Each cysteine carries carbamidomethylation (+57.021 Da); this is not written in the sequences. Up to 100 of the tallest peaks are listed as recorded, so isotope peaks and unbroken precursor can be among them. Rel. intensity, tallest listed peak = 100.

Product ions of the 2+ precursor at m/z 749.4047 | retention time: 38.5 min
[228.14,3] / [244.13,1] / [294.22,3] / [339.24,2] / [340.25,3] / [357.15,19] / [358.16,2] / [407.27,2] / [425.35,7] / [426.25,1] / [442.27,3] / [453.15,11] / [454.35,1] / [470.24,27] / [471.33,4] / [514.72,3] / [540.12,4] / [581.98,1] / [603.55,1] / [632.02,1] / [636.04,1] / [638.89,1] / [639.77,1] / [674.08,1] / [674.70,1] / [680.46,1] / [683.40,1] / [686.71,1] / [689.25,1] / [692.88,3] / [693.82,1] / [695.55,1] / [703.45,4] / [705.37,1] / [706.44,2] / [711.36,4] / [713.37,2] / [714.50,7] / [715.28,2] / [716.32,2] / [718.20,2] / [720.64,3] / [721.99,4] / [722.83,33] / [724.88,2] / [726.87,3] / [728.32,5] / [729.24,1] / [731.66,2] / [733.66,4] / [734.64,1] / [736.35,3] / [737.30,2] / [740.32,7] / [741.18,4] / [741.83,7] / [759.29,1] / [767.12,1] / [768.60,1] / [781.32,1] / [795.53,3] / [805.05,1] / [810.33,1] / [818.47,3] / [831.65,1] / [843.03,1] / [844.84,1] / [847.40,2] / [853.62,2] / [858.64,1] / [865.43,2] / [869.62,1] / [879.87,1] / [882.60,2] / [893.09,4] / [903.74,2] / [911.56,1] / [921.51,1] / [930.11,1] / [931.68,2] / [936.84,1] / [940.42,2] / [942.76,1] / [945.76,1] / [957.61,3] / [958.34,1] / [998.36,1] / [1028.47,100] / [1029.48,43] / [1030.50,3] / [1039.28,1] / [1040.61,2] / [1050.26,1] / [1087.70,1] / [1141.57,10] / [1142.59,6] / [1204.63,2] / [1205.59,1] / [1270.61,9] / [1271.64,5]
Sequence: INELPIDYFVFK
Est. probability: 99%
Calculated mass: 1496.7915 Da
Precursor mass error: +2.2 ppm
Matched intensity: 61%
Cleavages seen: 7 of 11
Observed mass: 1496.795 Da
Order taken from the database: P5-I6, Y8-V10, F11-K12
Ions assigned:
228.14  b2
294.22  y2
339.24  b3-H2O
340.25  b3-NH3
357.15  b3
358.16  b3+i
442.27  a4
453.15  b4-NH3
454.35  b4-NH3+i
470.24  b4
471.33  b4+i
514.72  y8(2+)
692.88  y11(2+)
703.45  y5
740.32  parent-H2O(2+)
795.53  b7
818.47  y6
940.42  b8-H2O
1028.47  y8
1029.48  y8+i
1141.57  y9
1142.59  y9+i
1204.63  b10
1205.59  b10+i
1270.61  y10
1271.64  y10+i

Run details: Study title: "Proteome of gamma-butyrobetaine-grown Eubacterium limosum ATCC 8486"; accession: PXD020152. This one is from Eubacterium limosum. Recorded for this sample: strain: ATCC 8486; genome: CP019962.1; material: cells; treatment: gamma-butyrobetaine as growth substrate; dose: 50 mM; medium: defined anaerobic low salt medium. For digestion, trypsin was used. Analysis was carried out on Orbitrap Fusion. Fragment masses are of low resolution, good to about 0.5 m/z.